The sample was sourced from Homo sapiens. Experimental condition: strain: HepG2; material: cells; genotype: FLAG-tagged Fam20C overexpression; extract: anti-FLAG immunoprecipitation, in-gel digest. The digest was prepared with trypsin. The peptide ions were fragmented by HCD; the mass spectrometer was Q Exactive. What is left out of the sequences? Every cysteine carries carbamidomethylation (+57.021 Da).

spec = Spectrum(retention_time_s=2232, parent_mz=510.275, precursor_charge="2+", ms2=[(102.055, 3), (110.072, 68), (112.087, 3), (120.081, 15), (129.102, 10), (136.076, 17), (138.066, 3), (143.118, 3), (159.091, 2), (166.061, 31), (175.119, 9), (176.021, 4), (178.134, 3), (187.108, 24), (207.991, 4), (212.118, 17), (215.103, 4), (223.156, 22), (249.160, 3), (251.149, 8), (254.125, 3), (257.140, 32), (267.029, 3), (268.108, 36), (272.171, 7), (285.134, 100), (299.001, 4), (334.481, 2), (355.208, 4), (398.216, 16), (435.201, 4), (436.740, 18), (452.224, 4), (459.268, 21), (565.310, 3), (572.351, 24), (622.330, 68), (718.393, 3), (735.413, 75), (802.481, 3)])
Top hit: FHIGINRY
Confidence: very high, 99%
Chemical formula: C48H70N14O11
Calculated mass: 1018.5348 Da
Matched intensity: 67%
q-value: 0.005
Species: Homo sapiens
Measured neutral mass: 1018.535 Da
Interpreted peaks:
ion	m/z
immonium H	110.072
immonium R-NH3	112.087
immonium F	120.081
immonium Y	136.076
int. HI-CO	223.156
int. HI	251.149
a2	257.140
b2	285.134
b3	398.216
y3-NH3	435.201
y7 2+	436.740
y3	452.224
y4	565.310
y5	622.330
y6-NH3	718.393
y6	735.413